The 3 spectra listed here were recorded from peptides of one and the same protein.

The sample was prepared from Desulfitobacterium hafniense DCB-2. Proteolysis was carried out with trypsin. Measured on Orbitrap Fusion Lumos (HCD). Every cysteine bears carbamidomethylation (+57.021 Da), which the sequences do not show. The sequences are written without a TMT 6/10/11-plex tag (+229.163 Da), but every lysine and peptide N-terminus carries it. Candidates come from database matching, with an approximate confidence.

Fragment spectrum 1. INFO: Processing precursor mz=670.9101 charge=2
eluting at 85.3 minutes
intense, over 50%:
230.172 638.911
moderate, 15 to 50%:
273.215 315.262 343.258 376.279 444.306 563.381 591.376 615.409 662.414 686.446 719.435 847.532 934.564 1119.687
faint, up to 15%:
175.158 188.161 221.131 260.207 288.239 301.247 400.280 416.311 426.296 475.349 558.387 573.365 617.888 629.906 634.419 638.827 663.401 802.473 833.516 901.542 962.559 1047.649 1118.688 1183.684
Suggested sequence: LTFAGM(ox)VK
Certainty: firm
Peak assignments:
- tag ion, 230.172
- a1, 315.262
- b1, 343.258
- y1, 376.279
- a2, 416.311
- b2-H2O, 426.296
- b2, 444.306
- y2, 475.349
- y3-CH4SO, 558.387
- a3, 563.381
- b3-H2O, 573.365
- b3, 591.376
- y4-CH4SO, 615.409
- a4, 634.419
- parent-CH4SO^2+, 638.911
- b4, 662.414
- y5-CH4SO, 686.446
- b5, 719.435
- b6-CH4SO, 802.473
- y6-CH4SO, 833.516
- b7-CH4SO, 901.542
- y7-CH4SO, 934.564

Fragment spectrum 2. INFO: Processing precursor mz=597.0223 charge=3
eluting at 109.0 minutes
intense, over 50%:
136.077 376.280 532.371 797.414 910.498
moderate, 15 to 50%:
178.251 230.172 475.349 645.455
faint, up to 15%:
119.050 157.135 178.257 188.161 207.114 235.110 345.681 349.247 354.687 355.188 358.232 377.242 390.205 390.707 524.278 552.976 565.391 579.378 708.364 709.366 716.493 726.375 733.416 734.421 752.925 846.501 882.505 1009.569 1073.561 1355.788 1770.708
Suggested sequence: FM(ox)TTALYALGVK
Certainty: firm
Peak assignments:
- immonium Y, 136.077
- int(YA-CO), 207.114
- tag ion, 230.172
- int(YA), 235.110
- a1, 349.247
- y1, 376.280
- b1, 377.242
- y2, 475.349
- b2, 524.278
- y3, 532.371
- y4, 645.455
- b4-H2O, 708.364
- y5, 716.493
- b4, 726.375
- b5-CH4SO, 733.416
- b5, 797.414
- b6-CH4SO, 846.501
- a6, 882.505
- b6, 910.498
- b7-CH4SO, 1009.569
- b7, 1073.561

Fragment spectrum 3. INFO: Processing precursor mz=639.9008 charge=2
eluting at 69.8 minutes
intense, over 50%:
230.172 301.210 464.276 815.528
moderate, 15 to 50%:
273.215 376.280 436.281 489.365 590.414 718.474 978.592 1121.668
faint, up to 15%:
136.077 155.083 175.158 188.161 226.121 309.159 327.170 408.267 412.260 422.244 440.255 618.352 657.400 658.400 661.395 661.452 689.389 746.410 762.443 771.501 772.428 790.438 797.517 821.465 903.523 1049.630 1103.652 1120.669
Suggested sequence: AYPGATIK
Certainty: firm
Peak assignments:
- immonium Y, 136.077
- int(PG), 155.083
- int(PGA), 226.121
- tag ion, 230.172
- a1, 273.215
- b1, 301.210
- int(PGAT), 327.170
- y1, 376.280
- y6^2+, 408.267
- a2, 436.281
- int(PGATI), 440.255
- b2, 464.276
- y2, 489.365
- y3, 590.414
- b4, 618.352
- a5, 661.395
- y4, 661.452
- b5, 689.389
- y5, 718.474
- a6, 762.443
- b6-H2O, 772.428
- b6, 790.438
- y6-H2O, 797.517
- y6, 815.528
- b7, 903.523
- y7, 978.592

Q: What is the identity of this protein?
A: NADH:flavin oxidoreductase/NADH oxidase (Dhaf_1659, B8FPP1).

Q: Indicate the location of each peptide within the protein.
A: LTFAGMVK (528-535), FMTTALYALGVK (658-669), AYPGATIK (670-677).

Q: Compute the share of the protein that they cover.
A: Coverage = 28/748 residues = 4%.